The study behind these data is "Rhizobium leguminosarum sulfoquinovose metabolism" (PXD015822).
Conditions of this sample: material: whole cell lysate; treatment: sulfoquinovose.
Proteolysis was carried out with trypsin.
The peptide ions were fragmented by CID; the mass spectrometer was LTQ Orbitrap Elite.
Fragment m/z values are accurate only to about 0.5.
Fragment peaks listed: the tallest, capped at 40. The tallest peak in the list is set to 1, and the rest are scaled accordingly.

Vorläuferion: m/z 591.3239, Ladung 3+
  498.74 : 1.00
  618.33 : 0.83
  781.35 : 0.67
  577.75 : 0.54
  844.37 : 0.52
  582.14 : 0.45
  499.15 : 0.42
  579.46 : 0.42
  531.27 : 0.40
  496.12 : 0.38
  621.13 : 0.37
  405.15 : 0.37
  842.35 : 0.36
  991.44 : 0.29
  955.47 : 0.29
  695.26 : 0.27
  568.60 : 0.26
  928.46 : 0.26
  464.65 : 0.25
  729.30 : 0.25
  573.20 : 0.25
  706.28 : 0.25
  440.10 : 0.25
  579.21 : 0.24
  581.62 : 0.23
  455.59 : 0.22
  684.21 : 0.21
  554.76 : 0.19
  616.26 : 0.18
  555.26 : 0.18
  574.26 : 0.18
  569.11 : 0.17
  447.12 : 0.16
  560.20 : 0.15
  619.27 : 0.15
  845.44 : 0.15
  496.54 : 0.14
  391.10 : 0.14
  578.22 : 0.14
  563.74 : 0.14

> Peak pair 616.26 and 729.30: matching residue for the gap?
They sit 113.04 apart, and that matches leucine or isoleucine (L/I) (residue mass 113.08).

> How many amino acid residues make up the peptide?
Its length is 15 residues.

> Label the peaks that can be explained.
391.10 y7^2, 405.15 b3, 464.65 y8^2, 496.12 b8^2, 531.27 y5, 577.75 b9^2, 579.21 y10^2, 616.26 b5, 618.33 y6, 619.27 y6 isotope, 621.13 b10^2, 684.21 y12^2, 706.28 b12^2, 729.30 b6, 781.35 y7, 844.37 b7, 845.44 b7 isotope, 928.46 y8, 991.44 b8

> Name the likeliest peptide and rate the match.
KLYPNIDFYSGITLK
Conf.: 0.99

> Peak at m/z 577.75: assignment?
m/z: 577.75 | Ion: b9^2 | Description: the first 9 residues (KLYPNIDFY), charge 2+

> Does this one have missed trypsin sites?
1 missed, following K1.

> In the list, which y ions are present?
y5, y6, y7, y8, y10 and y12.

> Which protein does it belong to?
Citrate synthase (gltA, A0A3S3XZR3, Rhizobium leguminosarum), residues 358 to 372 (not unique: other genes encoding it, 4).